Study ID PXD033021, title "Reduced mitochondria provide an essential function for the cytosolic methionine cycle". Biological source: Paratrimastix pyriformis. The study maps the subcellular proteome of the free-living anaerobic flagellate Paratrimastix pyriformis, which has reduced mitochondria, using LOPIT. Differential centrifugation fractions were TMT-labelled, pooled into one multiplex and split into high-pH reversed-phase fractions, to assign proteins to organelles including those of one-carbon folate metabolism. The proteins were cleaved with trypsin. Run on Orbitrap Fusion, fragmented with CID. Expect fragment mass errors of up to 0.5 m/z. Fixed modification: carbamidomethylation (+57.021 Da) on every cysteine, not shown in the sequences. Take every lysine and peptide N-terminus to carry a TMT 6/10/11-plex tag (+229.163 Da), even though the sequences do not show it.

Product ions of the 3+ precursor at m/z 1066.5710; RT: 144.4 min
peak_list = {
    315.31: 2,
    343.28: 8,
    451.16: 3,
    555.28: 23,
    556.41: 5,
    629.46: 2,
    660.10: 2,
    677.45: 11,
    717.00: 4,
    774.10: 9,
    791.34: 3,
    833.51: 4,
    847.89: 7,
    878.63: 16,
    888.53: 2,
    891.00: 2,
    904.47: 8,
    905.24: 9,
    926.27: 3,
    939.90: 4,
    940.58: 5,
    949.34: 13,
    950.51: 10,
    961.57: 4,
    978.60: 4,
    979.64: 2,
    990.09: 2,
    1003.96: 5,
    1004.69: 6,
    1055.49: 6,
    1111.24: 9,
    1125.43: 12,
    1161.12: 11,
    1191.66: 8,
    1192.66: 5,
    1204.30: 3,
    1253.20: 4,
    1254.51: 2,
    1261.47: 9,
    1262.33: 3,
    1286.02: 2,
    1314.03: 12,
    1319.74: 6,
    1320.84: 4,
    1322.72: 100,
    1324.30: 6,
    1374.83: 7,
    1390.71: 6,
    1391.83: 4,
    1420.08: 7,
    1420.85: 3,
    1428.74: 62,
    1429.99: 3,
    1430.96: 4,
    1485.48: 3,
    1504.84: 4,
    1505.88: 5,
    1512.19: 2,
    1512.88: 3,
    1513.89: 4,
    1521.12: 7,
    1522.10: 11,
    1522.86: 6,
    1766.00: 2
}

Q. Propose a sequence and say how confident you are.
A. {"LPDGRPLPPLFNFNAQELASNPELYR": "99%"}

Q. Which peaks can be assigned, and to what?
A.
mz,ion
677.45,y5
791.34,y6
878.63,y7
949.34,y8
1191.66,y10
1319.74,y11
1390.71,y12
1504.84,y13
1766.00,y15
343.28,b1
555.28,b3
978.60,b7
717.00,b11^2
774.10,b12^2
904.47,b14^2
1125.43,b18^2
1161.12,b19^2
1204.30,b20^2
1261.47,b21^2
1430.96,b24^2
1314.03,y23-NH3^2
961.57,b7-NH3
315.31,a1
556.41,b3+i
950.51,y8+i
979.64,b7+i
1192.66,y10+i
1320.84,y11+i
1391.83,y12+i

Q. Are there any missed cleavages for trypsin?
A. No.

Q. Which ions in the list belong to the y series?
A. y5, y6, y7, y8, y10, y11, y12, y13 and y15.

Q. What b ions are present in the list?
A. b1, b3, b7, b11, b12, b14, b18, b19, b20, b21 and b24.